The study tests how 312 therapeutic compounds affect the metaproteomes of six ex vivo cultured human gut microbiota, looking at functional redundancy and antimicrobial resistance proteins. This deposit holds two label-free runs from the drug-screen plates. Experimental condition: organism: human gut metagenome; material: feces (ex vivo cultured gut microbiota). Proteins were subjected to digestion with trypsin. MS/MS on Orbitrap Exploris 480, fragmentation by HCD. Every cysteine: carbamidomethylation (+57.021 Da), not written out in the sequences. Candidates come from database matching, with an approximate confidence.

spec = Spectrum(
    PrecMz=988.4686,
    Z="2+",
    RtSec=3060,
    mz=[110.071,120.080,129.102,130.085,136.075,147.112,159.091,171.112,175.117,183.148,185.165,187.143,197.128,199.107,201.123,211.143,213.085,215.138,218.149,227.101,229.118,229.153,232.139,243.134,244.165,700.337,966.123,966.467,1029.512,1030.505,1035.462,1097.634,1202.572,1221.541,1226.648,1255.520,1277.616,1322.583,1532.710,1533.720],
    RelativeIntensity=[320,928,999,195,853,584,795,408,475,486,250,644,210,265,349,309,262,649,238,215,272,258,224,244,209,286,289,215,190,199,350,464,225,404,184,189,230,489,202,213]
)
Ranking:
1. TLDNPITWDEMAEIAEK (strong, 90%)
Mods: none
Elemental formula: C86H134N20O31S
Share of listed intensity explained: 39%
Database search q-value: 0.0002
Measured neutral mass: 1974.923 Da
Ion assignments: y1 = 147.112 | y9 = 1035.462 | y10 = 1221.541 | y11 = 1322.583 | y13 = 1532.710 | b2 = 215.138 | y1-H2O = 129.102 | y1-NH3 = 130.085 | b2-H2O = 197.128 | a2 = 187.143 | imm. W = 159.091 | y13 M+1 = 1533.720